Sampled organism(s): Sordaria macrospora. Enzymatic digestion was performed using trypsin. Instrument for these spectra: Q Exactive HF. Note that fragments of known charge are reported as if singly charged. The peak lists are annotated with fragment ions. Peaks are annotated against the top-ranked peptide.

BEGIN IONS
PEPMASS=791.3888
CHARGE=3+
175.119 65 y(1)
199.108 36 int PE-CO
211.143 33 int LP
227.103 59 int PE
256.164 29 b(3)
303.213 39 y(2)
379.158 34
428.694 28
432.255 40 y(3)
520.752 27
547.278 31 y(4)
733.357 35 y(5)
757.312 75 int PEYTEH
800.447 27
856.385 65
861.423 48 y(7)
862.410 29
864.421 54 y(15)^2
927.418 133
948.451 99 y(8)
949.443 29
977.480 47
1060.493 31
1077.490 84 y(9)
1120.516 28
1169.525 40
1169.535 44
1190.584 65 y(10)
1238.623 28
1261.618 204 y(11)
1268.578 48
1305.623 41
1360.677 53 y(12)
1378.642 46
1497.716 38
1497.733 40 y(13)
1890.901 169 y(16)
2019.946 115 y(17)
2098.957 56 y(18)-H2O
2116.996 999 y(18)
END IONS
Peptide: AALPEYTEHVALESAGWDEKR
Probability correct: 0.99
Other possibilities: none found
PTMs: none | Elemental formula: C105H158N28O35 | Calculated monoisotopic mass: 2371.1444 Da | Mass error: +0.1 ppm | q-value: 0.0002 | Neutral mass: 2371.145 Da